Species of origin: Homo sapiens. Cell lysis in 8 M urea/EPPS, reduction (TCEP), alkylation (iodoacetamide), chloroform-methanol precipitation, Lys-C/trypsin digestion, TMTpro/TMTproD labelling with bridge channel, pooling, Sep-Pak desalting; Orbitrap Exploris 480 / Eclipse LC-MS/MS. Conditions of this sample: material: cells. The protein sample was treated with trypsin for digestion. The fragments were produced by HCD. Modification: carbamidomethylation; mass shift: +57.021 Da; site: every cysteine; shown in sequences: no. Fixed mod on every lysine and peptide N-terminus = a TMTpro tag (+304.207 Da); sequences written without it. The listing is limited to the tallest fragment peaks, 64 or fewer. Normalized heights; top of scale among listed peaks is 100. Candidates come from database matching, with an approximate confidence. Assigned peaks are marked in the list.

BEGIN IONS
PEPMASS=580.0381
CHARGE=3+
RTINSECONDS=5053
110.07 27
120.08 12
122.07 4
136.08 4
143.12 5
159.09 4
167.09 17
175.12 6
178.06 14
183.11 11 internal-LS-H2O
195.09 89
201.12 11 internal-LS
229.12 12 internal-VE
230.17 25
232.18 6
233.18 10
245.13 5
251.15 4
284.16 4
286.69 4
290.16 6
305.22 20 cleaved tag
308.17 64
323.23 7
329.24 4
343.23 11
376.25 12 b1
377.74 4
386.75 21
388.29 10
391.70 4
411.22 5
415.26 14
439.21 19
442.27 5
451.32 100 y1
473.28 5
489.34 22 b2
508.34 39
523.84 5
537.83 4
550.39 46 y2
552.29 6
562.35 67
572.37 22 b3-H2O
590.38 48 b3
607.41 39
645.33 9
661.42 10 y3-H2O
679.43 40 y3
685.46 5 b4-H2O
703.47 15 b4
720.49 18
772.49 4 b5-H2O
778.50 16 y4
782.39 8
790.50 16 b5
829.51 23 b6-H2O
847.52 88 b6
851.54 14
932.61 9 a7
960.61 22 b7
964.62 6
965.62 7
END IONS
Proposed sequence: ALTLSGLVEVK, 0.99
Modifications: only the fixed ones; Chemical formula: C67[13C]14H142N14[15N]4O22; Theoretical neutral mass: 1737.0897 Da; Matched intensity: 46%; Neutral mass: 1737.092 Da